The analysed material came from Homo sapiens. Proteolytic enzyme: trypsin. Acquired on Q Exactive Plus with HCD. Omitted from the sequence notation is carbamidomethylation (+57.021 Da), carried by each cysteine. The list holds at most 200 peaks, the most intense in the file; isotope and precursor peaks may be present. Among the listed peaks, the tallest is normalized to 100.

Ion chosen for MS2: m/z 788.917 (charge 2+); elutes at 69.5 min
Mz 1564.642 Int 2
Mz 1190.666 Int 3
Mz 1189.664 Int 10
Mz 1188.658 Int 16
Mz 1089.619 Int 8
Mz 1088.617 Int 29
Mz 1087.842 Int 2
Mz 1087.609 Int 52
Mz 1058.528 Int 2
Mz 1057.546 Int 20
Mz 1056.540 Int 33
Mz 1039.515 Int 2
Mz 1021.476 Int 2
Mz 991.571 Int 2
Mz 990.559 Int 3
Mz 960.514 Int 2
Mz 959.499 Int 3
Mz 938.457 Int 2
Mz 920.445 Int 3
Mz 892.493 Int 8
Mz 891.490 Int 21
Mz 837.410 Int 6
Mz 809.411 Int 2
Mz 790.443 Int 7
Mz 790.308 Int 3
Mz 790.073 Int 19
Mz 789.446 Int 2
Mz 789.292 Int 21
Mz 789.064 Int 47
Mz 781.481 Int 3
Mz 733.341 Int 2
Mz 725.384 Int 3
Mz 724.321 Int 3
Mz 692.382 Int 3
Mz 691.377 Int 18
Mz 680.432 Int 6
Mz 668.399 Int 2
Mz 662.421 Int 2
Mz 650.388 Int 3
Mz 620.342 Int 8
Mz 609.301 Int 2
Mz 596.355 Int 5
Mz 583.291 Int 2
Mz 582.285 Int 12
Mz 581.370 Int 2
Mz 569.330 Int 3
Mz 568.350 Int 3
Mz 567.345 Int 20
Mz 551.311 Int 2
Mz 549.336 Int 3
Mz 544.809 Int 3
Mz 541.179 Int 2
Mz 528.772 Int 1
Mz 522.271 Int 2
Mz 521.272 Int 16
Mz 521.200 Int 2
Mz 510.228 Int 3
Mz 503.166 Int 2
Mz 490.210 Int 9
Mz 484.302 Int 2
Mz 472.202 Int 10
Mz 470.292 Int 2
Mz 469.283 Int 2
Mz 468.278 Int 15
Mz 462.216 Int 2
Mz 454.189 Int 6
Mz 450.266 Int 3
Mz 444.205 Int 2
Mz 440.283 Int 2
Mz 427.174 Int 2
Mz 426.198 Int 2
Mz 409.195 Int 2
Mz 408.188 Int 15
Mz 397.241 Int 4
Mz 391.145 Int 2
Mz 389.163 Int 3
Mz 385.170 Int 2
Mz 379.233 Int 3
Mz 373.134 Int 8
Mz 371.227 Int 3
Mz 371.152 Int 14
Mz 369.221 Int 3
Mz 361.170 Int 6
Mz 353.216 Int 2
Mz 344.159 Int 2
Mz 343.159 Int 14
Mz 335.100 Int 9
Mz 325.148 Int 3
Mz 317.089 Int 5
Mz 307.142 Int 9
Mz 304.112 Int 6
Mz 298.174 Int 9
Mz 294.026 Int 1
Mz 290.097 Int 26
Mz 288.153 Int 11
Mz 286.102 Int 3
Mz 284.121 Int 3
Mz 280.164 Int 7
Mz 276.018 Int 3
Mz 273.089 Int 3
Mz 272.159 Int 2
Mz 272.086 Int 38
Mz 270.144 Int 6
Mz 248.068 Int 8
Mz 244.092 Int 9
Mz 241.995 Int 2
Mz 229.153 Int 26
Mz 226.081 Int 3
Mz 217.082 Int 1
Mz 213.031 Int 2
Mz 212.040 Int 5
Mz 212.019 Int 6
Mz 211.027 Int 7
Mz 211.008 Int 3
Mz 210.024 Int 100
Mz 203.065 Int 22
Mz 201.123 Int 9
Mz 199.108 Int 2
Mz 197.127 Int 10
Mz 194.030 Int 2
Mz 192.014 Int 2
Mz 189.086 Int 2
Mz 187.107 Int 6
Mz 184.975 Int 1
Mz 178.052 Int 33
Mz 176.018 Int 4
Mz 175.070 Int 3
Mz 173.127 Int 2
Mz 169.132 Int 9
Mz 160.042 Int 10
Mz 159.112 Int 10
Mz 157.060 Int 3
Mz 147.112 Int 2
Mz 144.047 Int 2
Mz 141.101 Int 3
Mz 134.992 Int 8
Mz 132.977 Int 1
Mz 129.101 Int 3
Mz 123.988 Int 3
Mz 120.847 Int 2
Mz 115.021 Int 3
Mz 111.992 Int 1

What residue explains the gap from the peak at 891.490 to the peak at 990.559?
Spacing 99.069 -> valine (V), residue mass 99.068.

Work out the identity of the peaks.
y1 147.112
y2 307.142
y3 408.188
y4 521.272
y5 620.342
y6 691.377
y8 891.490
y9 990.559
y10 1087.609
y11 1188.658
b2 203.065
b3 290.097
b4 389.163
b5 490.210
b11 1056.540
y1-H2O 129.101
b3-H2O 272.086
b4-H2O 371.152
b5-H2O 472.202
a2 175.070
a4 361.170
a5 462.216
int(SVT-H2O) 270.144
int(TVA) 272.159
int(VTP-H2O) 280.164
int(SVT) 288.153
int(VTP) 298.174
int(VTVA) 371.227
int(VTPV) 397.241
int(PVTVA) 468.278
int(PVTVAV) 567.345
b3-H2O isotope 273.089
y3 isotope 409.195
int(PVTVA) isotope 469.283
y4 isotope 522.271
int(PVTVAV) isotope 568.350
y6 isotope 692.382
y8 isotope 892.493
y9 isotope 991.571
b11 isotope 1057.546
y10 isotope 1088.617
y10 2nd isotope 1089.619
y11 isotope 1189.664
y11 2nd isotope 1190.666

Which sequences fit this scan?
SDSVTPVTVAVITCK
How sure: 0.99

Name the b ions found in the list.
b2, b3, b4, b5 and b11.

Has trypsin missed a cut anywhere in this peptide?
No.

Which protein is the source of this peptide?
Interleukin-36 gamma (IL36G, Q9NZH8), residues 48 to 62.

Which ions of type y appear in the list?
y1, y2, y3, y4, y5, y6, y8, y9, y10 and y11.